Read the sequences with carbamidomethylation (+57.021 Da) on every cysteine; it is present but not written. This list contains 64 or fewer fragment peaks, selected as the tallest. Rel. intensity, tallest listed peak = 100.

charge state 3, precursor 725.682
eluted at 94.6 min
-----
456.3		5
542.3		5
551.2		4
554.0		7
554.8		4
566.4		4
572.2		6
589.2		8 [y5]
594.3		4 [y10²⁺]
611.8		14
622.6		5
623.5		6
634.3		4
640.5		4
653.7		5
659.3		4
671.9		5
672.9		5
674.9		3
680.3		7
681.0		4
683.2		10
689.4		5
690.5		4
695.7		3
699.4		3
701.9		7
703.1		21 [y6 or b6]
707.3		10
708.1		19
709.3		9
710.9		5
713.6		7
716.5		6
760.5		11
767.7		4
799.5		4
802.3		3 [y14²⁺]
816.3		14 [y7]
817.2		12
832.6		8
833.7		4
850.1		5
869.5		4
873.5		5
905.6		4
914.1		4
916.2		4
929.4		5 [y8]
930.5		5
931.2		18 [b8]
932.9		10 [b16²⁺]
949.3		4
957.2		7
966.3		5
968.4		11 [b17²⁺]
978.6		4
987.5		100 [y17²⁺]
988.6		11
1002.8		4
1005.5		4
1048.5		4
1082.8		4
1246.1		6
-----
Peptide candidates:
1) NSEQIMEVGEELINDYASK[Label:13C(6)]	99%
Calculated monoisotopic mass: 2174.0145 Da
Explained intensity: 38%
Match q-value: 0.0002
Source protein: ER membrane protein complex subunit 2 (Emc2, Q9CRD2)
Residues: 29-47
Organism: Mus musculus
Residues the ladder does not order: N1-S2, E3-I5, M6-V8, I13-N14, D15-Y16, S18-K19

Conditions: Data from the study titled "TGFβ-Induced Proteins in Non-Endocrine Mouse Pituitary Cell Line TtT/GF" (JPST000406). In terms of species, the sample is from Mus musculus. Sample conditions: strain: TtT/GF; material: cultured cells; silac mix: vehicle (light) and SB431542 TGFβ receptor I inhibitor (heavy); fraction: fraction 1. The peptides result from digestion with trypsin. Which instrument? LTQ Orbitrap. The fragment scans are low resolution (about ±0.5 m/z).